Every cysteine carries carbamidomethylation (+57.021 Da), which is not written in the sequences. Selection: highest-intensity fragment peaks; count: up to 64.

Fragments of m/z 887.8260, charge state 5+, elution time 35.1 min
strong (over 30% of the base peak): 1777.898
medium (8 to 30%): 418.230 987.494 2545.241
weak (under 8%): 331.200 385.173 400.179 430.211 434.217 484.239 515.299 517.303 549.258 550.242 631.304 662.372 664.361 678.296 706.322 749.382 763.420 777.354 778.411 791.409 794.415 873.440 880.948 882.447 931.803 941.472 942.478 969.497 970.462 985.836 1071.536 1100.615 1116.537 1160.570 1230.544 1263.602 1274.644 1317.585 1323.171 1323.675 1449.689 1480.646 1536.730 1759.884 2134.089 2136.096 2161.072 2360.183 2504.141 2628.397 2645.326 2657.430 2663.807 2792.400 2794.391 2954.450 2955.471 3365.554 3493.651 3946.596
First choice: INHGILYDEEKYKPFSQVPTGEVFYYSCEYNFVSPSK [probable, 90%]
PTMs: only the fixed ones
Calculated mass: 4434.0831 Da
Mass error: +2.4 ppm
Share of listed intensity explained: 25%
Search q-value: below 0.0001
Neutral mass: 4434.094 Da
Order not shown by the fragments: I1-T20, G21-V23, P35-K37
Ions assigned:
ion	m/z
y3	331.200
PTGE internal	385.173
y4	418.230
PTGEV internal	484.239
y5	517.303
y6	664.361
y7	778.411
b7-NH3	794.415
b23³⁺	882.447
y8	941.472
b25³⁺	985.836
y10	1230.544
y11	1317.585
b23²⁺	1323.171
b23²⁺ 13C	1323.675
y12	1480.646
b20	2360.183
b23	2645.326
b24	2792.400
b25	2955.471
b28	3365.554

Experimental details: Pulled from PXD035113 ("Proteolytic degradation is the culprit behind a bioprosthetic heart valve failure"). Taxonomy: Homo sapiens. The sample was digested using trypsin. Data acquired on maXis.